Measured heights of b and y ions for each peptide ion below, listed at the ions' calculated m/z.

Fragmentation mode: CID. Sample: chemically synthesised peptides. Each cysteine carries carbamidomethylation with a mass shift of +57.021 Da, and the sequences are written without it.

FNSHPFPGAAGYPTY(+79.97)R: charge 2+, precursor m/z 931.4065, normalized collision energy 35
* 1376.60:100 <y12>
* 1132.48:78 <y10>
* 616.25:42 <y4>
* 730.33:41 <b6>
* 800.85:40 <y14++>
* 1246.56:35 <b12>
* 486.21:27 <b4>
* 836.33:23 <y6>
* 907.37:23 <y7>
* 1279.55:16 <y11>
* 857.87:14 <y15++>
* 1026.48:13 <b10>
* 1035.43:13 <y9>
* 757.33:12 <y13++>
* 955.44:10 <b9>
* 688.81:8 <y12++>
* 779.31:8 <y5>
* 884.40:7 <b8>
* 978.41:7 <y8>
* 1083.50:7 <b11>
* 566.74:6 <y10++>
* 583.26:6 <b5>
* 827.38:6 <b7>
* 442.71:4 <b8++>
* 640.28:4 <y11++>
* 672.31:4 <b13++>
* 844.35:4 <b15++>
* 418.15:3 <y2>
* 519.20:3 <y3>
* 1343.62:3 <b13>
* 349.15:2 <b3>
* 1444.66:2 <b14>
* 1600.69:2 <y14>
* 1687.69:2 <b15>
* 518.22:1 <y9++>
* 542.25:1 <b11++>
* 722.84:1 <b14++>

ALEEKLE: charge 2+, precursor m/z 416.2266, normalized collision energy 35
* 647.32:100 <y5>
* 185.13:34 <b2>
* 518.28:18 <y4>
* 380.71:9 <y6++>
* 314.17:5 <b3>
* 324.17:5 <y5++>
* 684.39:5 <b6>
* 148.06:3 <y1>
* 389.24:3 <y3>
* 261.14:1 <y2>
* 443.21:1 <b4>
* 571.31:1 <b5>

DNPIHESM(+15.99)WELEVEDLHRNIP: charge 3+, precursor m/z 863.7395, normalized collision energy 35
* 825.42:100 <y13++>
* 749.44:11 <y6>
* 1075.50:8 <y17++>
* 1045.96:4 <b17++>
* 636.36:3 <y5>
* 798.85:3 <b13++>
* 1006.97:3 <y16++>
* 1181.03:3 <b19++>
* 1237.59:3 <y20++>
* 942.45:2 <y15++>
* 993.51:2 <y8>
* 1124.01:2 <b18++>
* 499.30:1 <y4>
* 577.27:1 <b5>
* 628.26:1 <b10++>
* 706.32:1 <b6>
* 732.38:1 <y12++>
* 793.35:1 <b7>
* 940.38:1 <b8>
* 1092.58:1 <y9>

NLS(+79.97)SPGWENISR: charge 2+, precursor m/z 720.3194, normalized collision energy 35
* 958.47:100 <y8>
* 618.32:63 <y5>
* 1045.51:43 <y9>
* 663.30:42 <y11++>
* 1212.50:29 <y10>
* 489.28:26 <y4>
* 523.26:20 <y9++>
* 228.13:17 <b2>
* 479.74:14 <y8++>
* 395.13:13 <b3>
* 262.15:12 <y2>
* 636.24:12 <b6>
* 375.24:10 <y3>
* 861.42:9 <y7>
* 482.16:8 <b4>
* 606.76:8 <y10++>
* 804.40:7 <y6>
* 1065.40:6 <b9>
* 1178.49:6 <b10>
* 951.36:5 <b8>
* 579.22:4 <b5>
* 822.32:3 <b7>
* 1265.52:3 <b11>
* 431.21:2 <y7++>
* 402.70:1 <y6++>

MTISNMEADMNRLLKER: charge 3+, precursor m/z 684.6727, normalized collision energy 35
* 910.46:100 <y15++>
* 853.92:77 <y14++>
* 960.99:40 <y16++>
* 810.88:19 <b14++>
* 753.38:13 <y12++>
* 530.31:9 <y8++>
* 623.34:9 <y10++>
* 658.42:6 <y5>
* 233.10:5 <b2>
* 587.82:3 <y9++>
* 754.34:2 <b13++>
* 432.26:1 <y3>
* 545.34:1 <y4>
* 547.25:1 <b5>
* 993.40:1 <b9>

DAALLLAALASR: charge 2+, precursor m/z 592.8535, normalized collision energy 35
* 923.56:100 <b10>
* 852.52:78 <b9>
* 333.19:69 <y3>
* 446.27:54 <y4>
* 517.31:53 <y5>
* 262.15:52 <y2>
* 739.43:51 <b8>
* 668.40:46 <b7>
* 484.28:44 <b5>
* 701.43:44 <y7>
* 814.51:29 <y8>
* 1010.59:19 <b11>
* 371.19:18 <b4>
* 588.35:15 <y6>
* 258.11:9 <b3>
* 535.34:9 <y11++>
* 927.60:8 <y9>
* 499.82:7 <y10++>
* 175.12:5 <y1>
* 187.07:5 <b2>
* 464.30:4 <y9++>
* 998.64:3 <y10>
* 597.36:1 <b6>

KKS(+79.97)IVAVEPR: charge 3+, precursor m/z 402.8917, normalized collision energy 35
* 272.17:100 <y2>
* 571.32:69 <y5>
* 500.28:54 <y4>
* 354.20:23 <b6++>
* 318.68:22 <b5++>
* 468.25:22 <b8++>
* 250.65:14 <y4++>
* 286.16:14 <y5++>
* 636.35:9 <b5>
* 392.24:5 <y7++>
* 539.79:5 <y9++>
* 707.39:5 <b6>
* 175.12:4 <y1>
* 335.70:4 <y6++>
* 201.11:3 <y3++>
* 257.20:3 <b2>
* 424.20:2 <b3>
* 537.28:2 <b4>
* 129.10:1 <b2++>
* 670.39:1 <y6>